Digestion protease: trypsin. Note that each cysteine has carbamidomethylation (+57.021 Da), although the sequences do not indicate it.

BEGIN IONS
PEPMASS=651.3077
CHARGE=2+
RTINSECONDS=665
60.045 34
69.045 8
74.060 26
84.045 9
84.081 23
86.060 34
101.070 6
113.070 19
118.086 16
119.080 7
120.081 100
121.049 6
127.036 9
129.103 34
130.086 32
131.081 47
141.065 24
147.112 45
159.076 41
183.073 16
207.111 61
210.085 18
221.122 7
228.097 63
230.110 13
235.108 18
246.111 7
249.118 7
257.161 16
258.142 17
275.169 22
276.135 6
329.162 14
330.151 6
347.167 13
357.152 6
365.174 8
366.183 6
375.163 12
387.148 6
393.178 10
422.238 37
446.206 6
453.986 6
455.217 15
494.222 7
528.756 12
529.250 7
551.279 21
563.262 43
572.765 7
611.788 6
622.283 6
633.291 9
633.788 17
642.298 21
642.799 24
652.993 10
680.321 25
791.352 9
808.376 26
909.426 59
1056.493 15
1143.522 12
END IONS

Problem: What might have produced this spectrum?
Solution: GTSFTQEEFQK
Assignment confidence: secure

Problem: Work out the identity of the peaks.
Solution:
mz,ion
60.045,imm(S)
74.060,imm(T)
84.045,imm(E-H2O)
84.081,imm(K-NH3)
101.070,imm(Q)
120.081,imm(F)
129.103,y(1)-H2O
130.086,y(1)-NH3
131.081,a(2)
141.065,b(2)-H2O
147.112,y(1)
159.076,b(2)
207.111,internal SF-CO
228.097,b(3)-H2O
235.108,internal SF
246.111,b(3)
257.161,y(2)-H2O
258.142,y(2)-NH3
275.169,y(2)
276.135,internal FQ
375.163,b(4)-H2O
387.148,internal QEE
393.178,b(4)
422.238,y(3)
446.206,y(7)-H2O++
455.217,y(7)++
494.222,b(5)
528.756,y(8)++
551.279,y(4)
563.262,y(9)-H2O++
622.283,b(6)
642.298,prec-H2O++
642.799,prec-H2O++ M+1
680.321,y(5)
791.352,y(6)-NH3
808.376,y(6)
909.426,y(7)
1056.493,y(8)
1143.522,y(9)